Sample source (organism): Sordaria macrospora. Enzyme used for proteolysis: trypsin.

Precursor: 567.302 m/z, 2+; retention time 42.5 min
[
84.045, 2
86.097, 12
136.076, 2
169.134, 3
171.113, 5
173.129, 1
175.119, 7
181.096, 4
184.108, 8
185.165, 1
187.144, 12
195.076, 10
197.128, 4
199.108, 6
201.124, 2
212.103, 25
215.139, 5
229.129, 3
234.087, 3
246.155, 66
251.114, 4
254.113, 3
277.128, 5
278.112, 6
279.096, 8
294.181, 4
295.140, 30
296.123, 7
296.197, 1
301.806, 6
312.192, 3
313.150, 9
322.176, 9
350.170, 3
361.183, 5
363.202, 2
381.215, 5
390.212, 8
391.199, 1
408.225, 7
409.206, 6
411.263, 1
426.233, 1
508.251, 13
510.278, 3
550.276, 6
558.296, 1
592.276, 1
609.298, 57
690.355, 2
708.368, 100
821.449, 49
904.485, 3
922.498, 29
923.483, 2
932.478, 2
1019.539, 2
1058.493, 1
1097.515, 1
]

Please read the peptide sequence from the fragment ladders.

Precursor record: m/z 567.302 | charge 2+ | neutral mass 1132.589 Da.

y ions in order from the C-terminus, measured from water plus a proton (19.018):
y1 175.119: +156.101 = R
y2 246.155: +71.036 = A
y3 361.183: +115.028 = D
y4 508.251: +147.068 = F
y5 609.298: +101.047 = T
y6 708.368: +99.070 = V
y7 821.449: +113.081 = L/I
y8 922.498: +101.049 = T
From: last y ion; to: whole peptide (MH+); difference: 211.10 = perhaps N + P (order unknown)

b ions read from the N-terminal end; the starting point is a proton (1.007):
b2 212.103: +211.096 = perhaps N + P (order unknown)
b3 313.150: +101.047 = T
b4 426.233: +113.083 = L/I

So far the sequence reads <211.096>TLVTFDAR, with masses in place of the unread parts. L is written for L/I.

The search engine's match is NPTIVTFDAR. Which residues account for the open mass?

- NP: calculated 211.096, observed 211.096
The whole peptide comes to 1132.588 Da, against 1132.589 measured.

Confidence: confident, 99%
Interpreted peaks: [(175.119, "y1+"), (246.155, "y2+"), (361.183, "y3+"), (508.251, "y4+"), (609.298, "y5+"), (708.368, "y6+"), (821.449, "y7+"), (922.498, "y8+"), (510.278, "y9++"), (212.103, "b2+"), (313.150, "b3+"), (426.233, "b4+"), (229.129, "y2-NH3+"), (592.276, "y5-NH3+"), (690.355, "y6-H2O+"), (904.485, "y8-H2O+"), (195.076, "b2-NH3+"), (295.140, "b3-H2O+"), (296.123, "b3-NH3+"), (408.225, "b4-H2O+"), (409.206, "b4-NH3+"), (184.108, "a2+"), (558.296, "parent-H2O++"), (171.113, "int PT-CO"), (173.129, "int VT-CO"), (181.096, "int PT-H2O"), (187.144, "int TI-CO"), (197.128, "int TI-H2O"), (199.108, "int PT"), (201.124, "int VT"), (215.139, "int TI"), (294.181, "int PTI-H2O"), (312.192, "int PTI"), (411.263, "int PTIV"), (86.097, "immonium L/I")]